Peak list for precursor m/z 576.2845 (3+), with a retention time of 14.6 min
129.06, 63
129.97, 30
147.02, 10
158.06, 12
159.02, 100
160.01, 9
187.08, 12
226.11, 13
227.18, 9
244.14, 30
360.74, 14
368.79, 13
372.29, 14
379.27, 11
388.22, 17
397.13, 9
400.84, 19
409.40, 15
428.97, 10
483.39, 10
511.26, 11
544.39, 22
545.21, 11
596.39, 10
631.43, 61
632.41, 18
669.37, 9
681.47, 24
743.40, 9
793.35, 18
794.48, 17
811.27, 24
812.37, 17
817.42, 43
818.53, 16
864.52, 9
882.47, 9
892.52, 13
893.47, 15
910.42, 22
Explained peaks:
mz,ion
147.02,y1 +K
244.14,y2 +P
372.29,y3 +K
544.39,y5 +GD
631.43,y6 +S
817.42,y7 +W
409.40,y7++
743.40,y14++
379.27,b3 +QIH
811.27,b8
910.42,b9 +V
129.06,y1-H2O
226.11,y2-H2O
793.35,b8-H2O
511.26,a4
397.13,b8-H2O++ or y12+++
669.37,a6 or b13-H2O++
159.02,imm W
632.41,y6 iso1
818.53,y7 iso1
Top candidate: QIHC[Carbamidomethyl]SAGGVWSGDKPK
Confidence in the match: near certain
Precursor error: +3.5 ppm
Explained intensity: 65%
Backbone bonds with an ion: 9 of 15
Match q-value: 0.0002
Order not fixed by the main ion series: Q1-I2, C4-G8, G12-D13

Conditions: This sample is of Sus scrofa domesticus origin. Experimental condition: strain: Yorkshire; material: seminal plasma extracellular vesicles; extract: ultracentrifugation-isolated vesicles, urea lysis, FASP trypsin digest. Protein digestion was performed with trypsin. Spectra from Orbitrap Fusion, fragmentation method HCD. The fragment scans are low resolution (about ±0.5 m/z).